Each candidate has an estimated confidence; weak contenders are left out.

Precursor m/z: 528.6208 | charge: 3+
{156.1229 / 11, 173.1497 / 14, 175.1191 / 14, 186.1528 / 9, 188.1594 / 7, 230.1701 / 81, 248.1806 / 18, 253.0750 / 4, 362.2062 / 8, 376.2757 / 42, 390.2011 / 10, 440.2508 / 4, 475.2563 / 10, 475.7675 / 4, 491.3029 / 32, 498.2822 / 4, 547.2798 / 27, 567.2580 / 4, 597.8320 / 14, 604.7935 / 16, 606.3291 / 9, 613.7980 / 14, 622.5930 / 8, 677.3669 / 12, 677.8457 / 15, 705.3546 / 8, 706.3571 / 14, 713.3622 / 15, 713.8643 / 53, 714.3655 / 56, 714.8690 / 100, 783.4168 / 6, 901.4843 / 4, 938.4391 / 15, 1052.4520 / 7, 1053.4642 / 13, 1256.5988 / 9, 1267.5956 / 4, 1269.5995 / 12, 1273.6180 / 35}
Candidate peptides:
* (tmt)-C(cam)C(cam)K(tmt)ADDK(tmt) (0.99)
Molecular formula: C57[13C]12H117N14[15N]3O20S2
Monoisotopic mass: 1582.8416 Da
Precursor mass error: -0.6 ppm
Intensity explained: 34%
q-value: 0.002
Protein: Albumin (ALB, P02768)
Measured neutral mass: 1582.841 Da
Fragment ions: intact tag at 230.1701, a1 at 362.2062, y1 at 376.2757, b1 at 390.2011, y2 at 491.3029, b5++ at 547.2798, y6++ at 597.8320, b6++ at 604.7935, y3 at 606.3291, y4 at 677.3669

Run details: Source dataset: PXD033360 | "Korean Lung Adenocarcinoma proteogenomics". The origin of the sample is Homo sapiens. Cryo-pulverized tissue lysed in 8 M urea, reduced, alkylated, LysC/trypsin digested, TMT 10-plex labelled, high-pH reversed-phase fractionated (24 fractions), nanoLC C18 50 cm, 180 min gradient, Q Exactive DDA HCD. Sample conditions: material: lung tissue; clinical group: never-smoker lung adenocarcinoma without EGFR or ALK alteration; extract: tryptic peptides, high-pH reversed-phase fraction, global proteome; fraction: 18. Proteins were digested with trypsin. Acquired on Q Exactive with HCD.